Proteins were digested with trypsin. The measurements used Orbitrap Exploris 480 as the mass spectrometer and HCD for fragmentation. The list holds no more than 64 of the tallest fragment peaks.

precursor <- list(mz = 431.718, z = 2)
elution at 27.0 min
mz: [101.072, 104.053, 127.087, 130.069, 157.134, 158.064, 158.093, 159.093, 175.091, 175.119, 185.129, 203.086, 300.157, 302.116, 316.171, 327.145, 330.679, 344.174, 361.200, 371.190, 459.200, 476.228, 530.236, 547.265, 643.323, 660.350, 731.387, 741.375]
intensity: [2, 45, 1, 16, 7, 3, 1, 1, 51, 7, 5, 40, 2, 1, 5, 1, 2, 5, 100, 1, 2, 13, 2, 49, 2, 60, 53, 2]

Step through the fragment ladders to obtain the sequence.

The neutral mass is 861.421 Da for the 2+ precursor at m/z 431.718.

y ions read from the C-terminal end; the starting point is water plus a proton (19.018):
y1 175.119: +156.101 = R
y2 361.200: +186.081 = W
y3 476.228: +115.028 = D
y4 547.265: +71.037 = A
y5 660.350: +113.085 = L/I
y6 731.387: +71.037 = A
Gap between the last y ion and the whole peptide (MH+): 131.04 = M

With a proton (1.007) as the starting point, the b ladder from the N-terminus reads:
b2 203.086: +202.079 = a gap that fits A + M, or C + V, or D + S, or T + T (order open)
b3 316.171: +113.085 = L/I

For the matched peptide, MAIADWR, the calculated mass is 861.417 Da. Note that the steps do not separate L from I.

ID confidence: near certain
Peak assignments:
y1	175.119
y2	361.200
y3	476.228
y4	547.265
y5	660.350
y5^2	330.679
y6	731.387
b2	203.086
b3	316.171
y1-17	158.093
y2-17	344.174
y3-17	459.200
y4-17	530.236
y5-17	643.323
a2	175.091
internal-AI-28	157.134
internal-AI	185.129
internal-IAD	300.157
internal-DW	302.116
imm. M	104.053
imm. W	159.093